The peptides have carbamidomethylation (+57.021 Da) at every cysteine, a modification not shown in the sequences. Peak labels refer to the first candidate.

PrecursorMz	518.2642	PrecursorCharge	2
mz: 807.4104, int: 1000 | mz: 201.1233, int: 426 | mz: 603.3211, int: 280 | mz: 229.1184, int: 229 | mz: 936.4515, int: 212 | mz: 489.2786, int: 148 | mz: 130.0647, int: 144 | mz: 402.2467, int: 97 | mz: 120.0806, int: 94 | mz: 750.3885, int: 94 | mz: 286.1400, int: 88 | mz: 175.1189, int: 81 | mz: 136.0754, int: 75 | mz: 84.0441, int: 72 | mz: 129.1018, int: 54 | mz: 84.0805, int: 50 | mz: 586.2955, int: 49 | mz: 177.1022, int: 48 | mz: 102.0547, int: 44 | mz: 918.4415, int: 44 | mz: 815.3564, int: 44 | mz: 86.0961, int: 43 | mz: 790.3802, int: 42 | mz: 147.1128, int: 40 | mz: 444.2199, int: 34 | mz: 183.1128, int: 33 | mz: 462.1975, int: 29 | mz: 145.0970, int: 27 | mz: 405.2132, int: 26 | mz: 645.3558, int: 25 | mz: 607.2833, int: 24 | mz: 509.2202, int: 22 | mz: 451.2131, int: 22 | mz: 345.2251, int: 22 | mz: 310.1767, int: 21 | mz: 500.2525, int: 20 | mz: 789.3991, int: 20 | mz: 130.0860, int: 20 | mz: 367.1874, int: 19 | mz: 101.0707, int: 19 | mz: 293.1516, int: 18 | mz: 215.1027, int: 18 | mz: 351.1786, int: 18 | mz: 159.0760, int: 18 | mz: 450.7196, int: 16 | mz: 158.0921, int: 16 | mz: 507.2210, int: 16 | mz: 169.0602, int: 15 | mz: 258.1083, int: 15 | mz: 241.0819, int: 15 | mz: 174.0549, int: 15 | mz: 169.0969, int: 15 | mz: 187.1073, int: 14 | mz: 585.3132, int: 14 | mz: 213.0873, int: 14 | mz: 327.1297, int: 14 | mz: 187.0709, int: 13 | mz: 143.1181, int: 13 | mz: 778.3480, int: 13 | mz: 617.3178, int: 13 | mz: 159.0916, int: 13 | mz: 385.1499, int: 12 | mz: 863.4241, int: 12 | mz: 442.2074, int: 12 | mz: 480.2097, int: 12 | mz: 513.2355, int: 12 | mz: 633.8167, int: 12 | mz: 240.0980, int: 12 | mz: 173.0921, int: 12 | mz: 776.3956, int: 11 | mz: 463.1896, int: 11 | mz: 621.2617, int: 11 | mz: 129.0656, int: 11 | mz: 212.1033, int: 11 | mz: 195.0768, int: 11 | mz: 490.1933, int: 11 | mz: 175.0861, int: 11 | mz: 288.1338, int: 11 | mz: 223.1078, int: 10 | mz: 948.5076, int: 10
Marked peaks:
175.1189: y1 +R
345.2251: y3 +GL
402.2467: y4 +G
489.2786: y5 +S
603.3211: y6 +N
750.3885: y7 +F
807.4104: y8 +G
936.4515: y9 +E
229.1184: b2 +VE
286.1400: b3 +G
158.0921: y1-NH3
585.3132: y6-H2O
586.2955: y6-NH3
367.1874: y7-NH3 2+
789.3991: y8-H2O
790.3802: y8-NH3
918.4415: y9-H2O
201.1233: a2
159.0760: internal EG-CO
169.0602: internal EG-H2O
187.0709: internal EG
84.0441: immonium E-H2O
86.0961: immonium L/I
102.0547: immonium E
120.0806: immonium F
Best match: VEGFNSGGLR (99%)
Precursor mass error: -0.6 ppm
Backbone bonds with an ion: 8 of 9
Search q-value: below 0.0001
From protein: S1 motif domain-containing protein (KIW84_052914, A0A9D4WRB1)
Protein's organism: Pisum sativum
Neutral mass: 1034.514 Da
Order not shown by the fragments: G8-L9

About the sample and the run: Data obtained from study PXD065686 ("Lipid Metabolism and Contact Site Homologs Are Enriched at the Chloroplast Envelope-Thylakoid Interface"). The sample originates from Lathyrus oleraceus. Recorded for this sample: material: chloroplast membrane fraction; extract: sucrose gradient membrane fraction, in-gel tryptic digest. Cleaved with trypsin. Recorded on Orbitrap Eclipse.